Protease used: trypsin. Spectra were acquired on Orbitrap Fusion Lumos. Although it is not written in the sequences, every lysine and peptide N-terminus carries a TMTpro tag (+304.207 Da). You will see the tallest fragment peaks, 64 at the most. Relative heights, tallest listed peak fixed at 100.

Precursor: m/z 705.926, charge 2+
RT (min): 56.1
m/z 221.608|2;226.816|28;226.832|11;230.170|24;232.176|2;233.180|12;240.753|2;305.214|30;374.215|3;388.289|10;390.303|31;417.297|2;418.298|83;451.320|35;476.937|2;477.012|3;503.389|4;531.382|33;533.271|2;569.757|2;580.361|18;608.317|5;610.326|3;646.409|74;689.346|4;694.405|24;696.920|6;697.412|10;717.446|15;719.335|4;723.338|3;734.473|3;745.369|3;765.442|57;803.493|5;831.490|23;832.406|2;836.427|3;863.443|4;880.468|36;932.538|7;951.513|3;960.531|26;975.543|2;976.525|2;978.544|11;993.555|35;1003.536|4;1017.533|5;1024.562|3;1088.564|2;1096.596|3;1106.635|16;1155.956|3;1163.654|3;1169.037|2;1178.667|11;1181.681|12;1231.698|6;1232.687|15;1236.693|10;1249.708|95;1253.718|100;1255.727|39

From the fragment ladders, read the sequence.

The neutral mass is 1409.837 Da for the 2+ precursor at m/z 705.926.

Starting from water plus a proton (19.018), the y series reads from the C-terminus:
y1 451.320: +432.302 = K(+304.21)
y2 580.361: +129.041 = E
y3 694.405: +114.044 = N
y4 765.442: +71.037 = A
y5 880.468: +115.026 = D
y6 993.555: +113.087 = L/I
Step from the final y ion to the whole peptide (MH+): 417.29 = L/I with the terminal +304.21

b ions read from the N-terminal end; the starting point is a proton (1.007):
b1 418.298: +417.291 = L/I with the terminal +304.21
b2 531.382: +113.084 = L/I
b3 646.409: +115.027 = D
b4 717.446: +71.037 = A
b5 831.490: +114.044 = N
b6 960.531: +129.041 = E
From the final b ion to the whole peptide (MH+ minus water): 432.30 = K(+304.21)

The assignment is LIDANEK, and calculation gives its mass as 1409.838 Da. The ladders do not distinguish L from I.

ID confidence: 99%
Peak assignments: 451.32 -> y1 | 580.36 -> y2 | 694.41 -> y3 | 765.44 -> y4 | 880.47 -> y5 | 993.56 -> y6 | 418.30 -> b1 | 531.38 -> b2 | 646.41 -> b3 | 717.45 -> b4 | 831.49 -> b5 | 960.53 -> b6 | 374.22 -> y4-H2O^2 | 863.44 -> y5-NH3 | 975.54 -> y6-H2O | 976.53 -> y6-NH3 | 390.30 -> a1 | 503.39 -> a2 | 803.49 -> a5 | 932.54 -> a6 | 696.92 -> precursor-H2O^2 | 697.41 -> precursor-NH3^2 | 305.21 -> tag ion